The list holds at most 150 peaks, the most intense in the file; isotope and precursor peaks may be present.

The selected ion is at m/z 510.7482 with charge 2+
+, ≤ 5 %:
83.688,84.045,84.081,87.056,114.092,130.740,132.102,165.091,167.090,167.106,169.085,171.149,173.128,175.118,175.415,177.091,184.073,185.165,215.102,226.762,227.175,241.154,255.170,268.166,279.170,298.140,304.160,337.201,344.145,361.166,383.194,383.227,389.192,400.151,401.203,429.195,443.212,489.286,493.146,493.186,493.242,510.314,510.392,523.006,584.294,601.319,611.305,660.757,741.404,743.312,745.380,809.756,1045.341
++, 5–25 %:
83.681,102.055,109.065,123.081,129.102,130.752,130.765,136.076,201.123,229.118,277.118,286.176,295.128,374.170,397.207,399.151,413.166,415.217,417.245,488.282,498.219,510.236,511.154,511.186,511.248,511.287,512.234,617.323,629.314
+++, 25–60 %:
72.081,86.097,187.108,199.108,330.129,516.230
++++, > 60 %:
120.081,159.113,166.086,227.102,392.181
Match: SVVDDIPEF
Confidence: near certain
Competing matches: none
Modified residues: none; Mass error: +0.7 ppm; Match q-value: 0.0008; Protein: DIS3-like exonuclease 1 (DIS3L, Q8TF46); Location: 602-610; Organism: Homo sapiens; Observed mass: 1019.482 Da; Order taken from the database: S1-V2
Fragment ions: imm V 72.081 | imm E-H2O 84.045 | imm L/I 86.097 | imm E 102.055 | imm F 120.081 | a2 159.113 | y1 166.086 | y1 iso1 167.090 | b2 187.108 | internal-PE-CO 199.108 | internal-DI-CO 201.123 | internal-VD 215.102 | internal-PE 227.102 | internal-DI 229.118 | b3-H2O 268.166 | y2-H2O 277.118 | b3 286.176 | y2 295.128 | internal-VDD 330.129 | internal-DDI 344.145 | y3-H2O 374.170 | b4-H2O 383.194 | y3 392.181 | b4 401.203 | internal-VVDD 429.195 | internal-VDDI 443.212 | b5-H2O 498.219 | b5 516.230 | a6 601.319 | b6-H2O 611.305 | b6 629.314

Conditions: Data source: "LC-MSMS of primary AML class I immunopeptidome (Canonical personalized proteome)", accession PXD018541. Material from Homo sapiens was analysed. Sample details: material: leukemic blasts; clinical group: acute myeloid leukemia; extract: MHC class I peptides. No protease was added before measurement. The peptides were measured on Q Exactive HF.